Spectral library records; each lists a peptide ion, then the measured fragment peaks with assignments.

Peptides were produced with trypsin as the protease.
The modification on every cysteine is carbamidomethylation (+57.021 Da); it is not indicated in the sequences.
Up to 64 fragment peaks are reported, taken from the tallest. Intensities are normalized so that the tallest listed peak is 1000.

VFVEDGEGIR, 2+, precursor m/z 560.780
Peak: 219.144, Intensity: 138 = a2 | Peak: 220.141, Intensity: 16 | Peak: 229.116, Intensity: 12 = internal VE | Peak: 247.139, Intensity: 147 = b2 | Peak: 268.153, Intensity: 19
Peak: 285.095, Intensity: 13 | Peak: 302.090, Intensity: 12 | Peak: 328.187, Intensity: 16 | Peak: 344.144, Intensity: 17 = internal VED | Peak: 345.220, Intensity: 58 = y3
Peak: 346.206, Intensity: 41 = b3 | Peak: 359.115, Intensity: 19 = internal DGEG | Peak: 372.218, Intensity: 11 | Peak: 373.164, Intensity: 12 | Peak: 376.179, Intensity: 14
Peak: 413.125, Intensity: 13 | Peak: 437.712, Intensity: 15 = y8++ | Peak: 438.212, Intensity: 17 | Peak: 457.234, Intensity: 12 = y4-NH3 | Peak: 474.262, Intensity: 31 = y4
Peak: 475.244, Intensity: 13 = b4 | Peak: 491.209, Intensity: 33 = internal FVED | Peak: 496.244, Intensity: 15 | Peak: 511.248, Intensity: 49 = y9++ | Peak: 531.283, Intensity: 434 = y5
Peak: 551.769, Intensity: 15 = precursor-H2O++ | Peak: 573.251, Intensity: 16 | Peak: 587.217, Intensity: 10 | Peak: 590.271, Intensity: 13 = b5 | Peak: 646.310, Intensity: 581 = y6
Peak: 647.514, Intensity: 13 | Peak: 757.323, Intensity: 22 | Peak: 757.335, Intensity: 157 = y7-H2O | Peak: 775.353, Intensity: 1000 = y7 | Peak: 777.341, Intensity: 28
Peak: 832.408, Intensity: 11 | Peak: 838.402, Intensity: 23 | Peak: 856.404, Intensity: 52 = y8-H2O | Peak: 874.421, Intensity: 878 = y8 | Peak: 874.455, Intensity: 18
Peak: 1003.471, Intensity: 13 = y9-H2O | Peak: 1021.492, Intensity: 173 = y9
P(correct): 99%

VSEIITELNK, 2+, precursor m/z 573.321
Peak: 100.178, Intensity: 25 | Peak: 143.863, Intensity: 29 | Peak: 215.125, Intensity: 25 | Peak: 232.323, Intensity: 26 | Peak: 243.144, Intensity: 39 = y2-H2O
Peak: 244.124, Intensity: 29 = y2-NH3 | Peak: 261.150, Intensity: 74 = y2 | Peak: 270.139, Intensity: 87 | Peak: 282.648, Intensity: 24 | Peak: 283.144, Intensity: 36
Peak: 284.159, Intensity: 28 | Peak: 298.134, Intensity: 448 = b3-H2O | Peak: 312.148, Intensity: 25 | Peak: 316.146, Intensity: 273 = b3 | Peak: 326.172, Intensity: 35
Peak: 330.157, Intensity: 59 | Peak: 338.206, Intensity: 25 | Peak: 343.204, Intensity: 25 | Peak: 344.176, Intensity: 109 = internal ITE | Peak: 357.205, Intensity: 45 = y3-NH3
Peak: 359.707, Intensity: 42 | Peak: 374.234, Intensity: 154 = y3 | Peak: 383.219, Intensity: 42 | Peak: 394.170, Intensity: 35 | Peak: 401.238, Intensity: 43 = a4
Peak: 411.220, Intensity: 53 = b4-H2O | Peak: 422.241, Intensity: 59 | Peak: 429.229, Intensity: 221 = b4 | Peak: 439.249, Intensity: 98 | Peak: 443.244, Intensity: 83 = internal SEII
Peak: 455.210, Intensity: 23 | Peak: 457.262, Intensity: 70 = internal EIIT | Peak: 485.268, Intensity: 70 = y4-H2O | Peak: 497.291, Intensity: 31 | Peak: 498.158, Intensity: 30
Peak: 503.276, Intensity: 234 = y4 | Peak: 514.321, Intensity: 42 = a5 | Peak: 515.296, Intensity: 23 | Peak: 530.280, Intensity: 28 | Peak: 542.312, Intensity: 39 = b5
Peak: 551.270, Intensity: 37 | Peak: 569.299, Intensity: 26 | Peak: 570.304, Intensity: 52 | Peak: 570.343, Intensity: 52 | Peak: 586.300, Intensity: 88
Peak: 604.324, Intensity: 1000 = y5 | Peak: 656.327, Intensity: 24 | Peak: 672.330, Intensity: 64 | Peak: 689.364, Intensity: 41 | Peak: 692.401, Intensity: 33
Peak: 699.393, Intensity: 32 = y6-H2O | Peak: 700.385, Intensity: 39 = y6-NH3 | Peak: 716.389, Intensity: 31 | Peak: 717.408, Intensity: 993 = y6 | Peak: 718.382, Intensity: 28
Peak: 754.390, Intensity: 24 = b7-H2O | Peak: 830.493, Intensity: 453 = y7 | Peak: 864.483, Intensity: 30 | Peak: 932.443, Intensity: 67 | Peak: 959.541, Intensity: 297 = y8
Peak: 1028.557, Intensity: 29 = y9-H2O | Peak: 1029.570, Intensity: 47 | Peak: 1046.578, Intensity: 292 = y9 | Peak: 1128.631, Intensity: 62
P(correct): 99%

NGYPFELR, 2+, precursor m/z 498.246
Peak: 245.124, Intensity: 33 = internal PF | Peak: 262.151, Intensity: 21 | Peak: 276.094, Intensity: 19 | Peak: 277.109, Intensity: 13 | Peak: 288.199, Intensity: 37 = y2
Peak: 313.132, Intensity: 13 | Peak: 317.120, Intensity: 23 = b3-H2O | Peak: 317.204, Intensity: 37 | Peak: 318.105, Intensity: 19 = b3-NH3 | Peak: 326.185, Intensity: 32
Peak: 331.180, Intensity: 21 = y5++ | Peak: 334.172, Intensity: 17 | Peak: 335.130, Intensity: 94 = b3 | Peak: 339.201, Intensity: 17 | Peak: 345.180, Intensity: 16
Peak: 371.824, Intensity: 19 | Peak: 374.171, Intensity: 46 | Peak: 403.202, Intensity: 13 | Peak: 407.789, Intensity: 25 | Peak: 408.209, Intensity: 15
Peak: 417.242, Intensity: 25 = y3 | Peak: 436.905, Intensity: 21 | Peak: 442.802, Intensity: 15 | Peak: 443.795, Intensity: 134 | Peak: 446.218, Intensity: 20
Peak: 446.730, Intensity: 14 | Peak: 449.247, Intensity: 13 | Peak: 459.230, Intensity: 21 | Peak: 484.728, Intensity: 23 | Peak: 487.244, Intensity: 20
Peak: 488.256, Intensity: 17 | Peak: 489.238, Intensity: 28 = precursor-H2O++ | Peak: 492.908, Intensity: 21 | Peak: 493.714, Intensity: 23 | Peak: 493.746, Intensity: 18
Peak: 512.285, Intensity: 15 | Peak: 528.282, Intensity: 25 | Peak: 540.294, Intensity: 19 | Peak: 541.363, Intensity: 17 | Peak: 556.280, Intensity: 21
Peak: 564.307, Intensity: 132 = y4 | Peak: 586.357, Intensity: 20 | Peak: 610.306, Intensity: 16 | Peak: 611.348, Intensity: 15 | Peak: 614.327, Intensity: 19
Peak: 621.288, Intensity: 21 | Peak: 627.364, Intensity: 19 | Peak: 644.333, Intensity: 31 = y5-NH3 | Peak: 649.351, Intensity: 13 | Peak: 654.860, Intensity: 13
Peak: 661.363, Intensity: 1000 = y5 | Peak: 666.361, Intensity: 13 | Peak: 680.329, Intensity: 19 | Peak: 682.866, Intensity: 13 | Peak: 697.395, Intensity: 15
Peak: 710.432, Intensity: 55 | Peak: 712.343, Intensity: 24 | Peak: 733.301, Intensity: 15 | Peak: 757.388, Intensity: 13 | Peak: 759.383, Intensity: 13
Peak: 776.470, Intensity: 18 | Peak: 820.428, Intensity: 16 | Peak: 824.442, Intensity: 21 | Peak: 855.376, Intensity: 14
P(correct): 99%